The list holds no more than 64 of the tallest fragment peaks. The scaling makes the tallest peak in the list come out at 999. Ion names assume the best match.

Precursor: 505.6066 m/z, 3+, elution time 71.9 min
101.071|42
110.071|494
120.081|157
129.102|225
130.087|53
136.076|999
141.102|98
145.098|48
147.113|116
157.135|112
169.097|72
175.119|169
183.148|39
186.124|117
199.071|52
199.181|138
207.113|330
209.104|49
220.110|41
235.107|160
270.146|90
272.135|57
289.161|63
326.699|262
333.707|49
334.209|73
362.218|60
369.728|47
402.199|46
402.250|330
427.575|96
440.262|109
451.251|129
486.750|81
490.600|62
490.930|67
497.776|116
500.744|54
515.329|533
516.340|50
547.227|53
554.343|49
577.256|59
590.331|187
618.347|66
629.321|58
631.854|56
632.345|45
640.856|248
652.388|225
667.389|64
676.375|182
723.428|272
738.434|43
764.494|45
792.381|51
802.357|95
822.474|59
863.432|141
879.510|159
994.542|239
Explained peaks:
mz,ion
175.119,y1 +R
289.161,y2 +N
402.250,y3 +L
515.329,y4 +L
652.388,y5 +H
326.699,y5(2+)
723.428,y6 +A
362.218,y6(2+)
879.510,y8 +GV
440.262,y8(2+)
994.542,y9 +D
497.776,y9(2+)
590.331,y10(2+) +K[Carbamidomethyl]
640.856,y11(2+) +T
427.575,y11(3+)
676.375,y12(2+) +A
451.251,y12(3+)
235.107,b2 +YA
792.381,b7
863.432,b8 +A
500.744,b9(2+) +H
272.135,y2-17
631.854,y11-18(2+)
632.345,y11-17(2+)
207.113,a2
209.104,int(AH)
402.199,int(TK[Carbamidomethyl]D)
110.071,imm. H
136.076,imm. Y
Proposed peptide: YATK[Carbamidomethyl]DGVAHLLNR
Match confidence: good, 90%
PTMs: carbamidomethylation on K4
Molecular formula: C66H107N21O20
Mass error: -1.4 ppm
Share of listed intensity explained: 71%
Species: Saccharomyces cerevisiae
Observed mass: 1513.798 Da
Residues whose order the peaks leave open: G6-V7

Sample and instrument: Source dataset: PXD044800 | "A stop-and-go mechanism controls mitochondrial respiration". The origin of the sample is Saccharomyces cerevisiae. Sample details: material: mitochondria. The peptides result from digestion with trypsin. For these measurements the instrument was Orbitrap Exploris 480.